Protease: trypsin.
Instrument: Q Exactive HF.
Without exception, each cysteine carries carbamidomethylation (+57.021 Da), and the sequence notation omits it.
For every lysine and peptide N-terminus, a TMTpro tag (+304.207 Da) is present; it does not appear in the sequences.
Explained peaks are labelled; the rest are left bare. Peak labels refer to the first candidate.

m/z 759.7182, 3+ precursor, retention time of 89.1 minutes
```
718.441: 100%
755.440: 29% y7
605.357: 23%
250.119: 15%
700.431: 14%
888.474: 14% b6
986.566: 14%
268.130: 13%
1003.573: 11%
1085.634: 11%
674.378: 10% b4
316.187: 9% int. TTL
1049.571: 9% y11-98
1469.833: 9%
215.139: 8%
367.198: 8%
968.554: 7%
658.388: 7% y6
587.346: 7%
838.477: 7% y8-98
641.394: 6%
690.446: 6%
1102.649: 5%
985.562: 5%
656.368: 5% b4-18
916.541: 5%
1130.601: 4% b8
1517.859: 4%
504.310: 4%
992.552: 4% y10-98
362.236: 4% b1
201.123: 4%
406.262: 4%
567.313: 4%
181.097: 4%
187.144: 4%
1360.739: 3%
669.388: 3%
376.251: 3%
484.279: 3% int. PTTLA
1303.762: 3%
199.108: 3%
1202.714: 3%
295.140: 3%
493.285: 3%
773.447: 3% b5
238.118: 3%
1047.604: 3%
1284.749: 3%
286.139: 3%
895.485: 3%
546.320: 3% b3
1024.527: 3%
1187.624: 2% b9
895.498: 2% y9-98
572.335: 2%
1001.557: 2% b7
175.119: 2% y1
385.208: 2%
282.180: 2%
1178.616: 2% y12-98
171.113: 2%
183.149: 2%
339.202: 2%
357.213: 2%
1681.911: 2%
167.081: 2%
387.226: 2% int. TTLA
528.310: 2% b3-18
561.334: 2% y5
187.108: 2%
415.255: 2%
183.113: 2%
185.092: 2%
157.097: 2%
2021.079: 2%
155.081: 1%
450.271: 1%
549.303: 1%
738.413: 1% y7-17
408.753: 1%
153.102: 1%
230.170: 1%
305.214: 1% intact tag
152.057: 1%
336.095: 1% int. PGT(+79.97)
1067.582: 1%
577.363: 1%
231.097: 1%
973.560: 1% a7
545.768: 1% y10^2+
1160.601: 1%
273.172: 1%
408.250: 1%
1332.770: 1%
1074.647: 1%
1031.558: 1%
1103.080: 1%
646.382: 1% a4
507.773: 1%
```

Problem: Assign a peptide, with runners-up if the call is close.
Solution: GPSQVDLEGPGT(+79.97)PPTTLAR, very strong, 99%